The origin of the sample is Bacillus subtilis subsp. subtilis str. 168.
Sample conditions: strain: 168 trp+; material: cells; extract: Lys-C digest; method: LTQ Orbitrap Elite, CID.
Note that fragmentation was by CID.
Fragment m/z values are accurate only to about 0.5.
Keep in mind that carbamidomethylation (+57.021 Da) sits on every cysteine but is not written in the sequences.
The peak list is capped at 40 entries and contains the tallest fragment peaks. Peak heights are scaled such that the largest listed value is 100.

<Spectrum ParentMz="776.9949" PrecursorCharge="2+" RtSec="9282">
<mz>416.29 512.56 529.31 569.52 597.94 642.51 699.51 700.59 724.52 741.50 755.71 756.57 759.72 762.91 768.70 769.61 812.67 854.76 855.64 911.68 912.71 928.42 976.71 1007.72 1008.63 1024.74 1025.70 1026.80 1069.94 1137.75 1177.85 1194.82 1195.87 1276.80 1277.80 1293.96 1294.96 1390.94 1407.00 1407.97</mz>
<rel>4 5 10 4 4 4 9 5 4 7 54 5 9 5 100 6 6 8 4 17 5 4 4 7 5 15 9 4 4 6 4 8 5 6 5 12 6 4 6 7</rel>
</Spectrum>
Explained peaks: 911.68 -> y(9), 1024.74 -> b(9) or y(10), 1293.96 -> b(12), 529.31 -> b(4), 699.51 -> y(7), 1194.82 -> b(11), 741.50 -> b(6), 812.67 -> y(8), 1294.96 -> b(12)+i, 1276.80 -> b(12)-NH3, 1407.00 -> b(13), 1137.75 -> b(10), 700.59 -> y(7)+i, 912.71 -> y(9)+i, 1195.87 -> b(11)+i, 1277.80 -> b(12)-NH3+i, 416.29 -> y(4), 1177.85 -> b(11)-NH3, 724.52 -> b(6)-NH3
Sequences that fit:
1) (carb)-RSLELVIGILGVLK	leaning
Precursor neutral mass: 1551.975 Da